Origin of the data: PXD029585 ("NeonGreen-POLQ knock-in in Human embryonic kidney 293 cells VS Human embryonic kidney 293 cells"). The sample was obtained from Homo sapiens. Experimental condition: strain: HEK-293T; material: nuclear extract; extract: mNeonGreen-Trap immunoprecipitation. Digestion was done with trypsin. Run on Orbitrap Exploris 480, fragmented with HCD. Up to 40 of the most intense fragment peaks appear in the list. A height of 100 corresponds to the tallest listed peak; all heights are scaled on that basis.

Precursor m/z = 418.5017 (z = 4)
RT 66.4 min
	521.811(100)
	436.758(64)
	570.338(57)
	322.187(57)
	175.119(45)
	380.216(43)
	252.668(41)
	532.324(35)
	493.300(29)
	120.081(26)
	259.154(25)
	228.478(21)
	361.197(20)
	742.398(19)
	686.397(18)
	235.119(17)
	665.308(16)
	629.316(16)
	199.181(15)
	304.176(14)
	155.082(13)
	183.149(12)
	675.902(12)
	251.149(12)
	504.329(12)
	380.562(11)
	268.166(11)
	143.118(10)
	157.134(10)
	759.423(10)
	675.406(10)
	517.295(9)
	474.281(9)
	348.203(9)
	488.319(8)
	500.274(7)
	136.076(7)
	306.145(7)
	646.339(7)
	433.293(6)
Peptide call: ALHPLPGLILEWRR - secure, 99%
Mods: none; Elemental formula: C79H127N23O17; Calculated mass: 1669.9780 Da; Error: -0.2 ppm; Share of listed intensity explained: 77%; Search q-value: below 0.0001; Taxon: Homo sapiens; Neutral mass: 1669.978 Da
Annotated peaks: y1 +R = 175.119; y3 +WR = 517.295; y3++ = 259.154; y4 +E = 646.339; y5 +L = 759.423; y5++ = 380.216; y6++ +I = 436.758; y7++ +L = 493.300; y8++ +G = 521.811; y9++ +P = 570.338; y9+++ = 380.562; y11++ +PL = 675.406; b3 +ALH = 322.187; b5 +PL = 532.324; b7 +PG = 686.397; y3-NH3 = 500.274; y4-NH3 = 629.316; y5-NH3 = 742.398; b3-H2O = 304.176; a2 = 157.134; a5 = 504.329; int(PG) = 155.082; int(HP) = 235.119; int(LH) = 251.149; int(LPG) = 268.166; int(LHP) = 348.203; y11++ iso1 = 675.902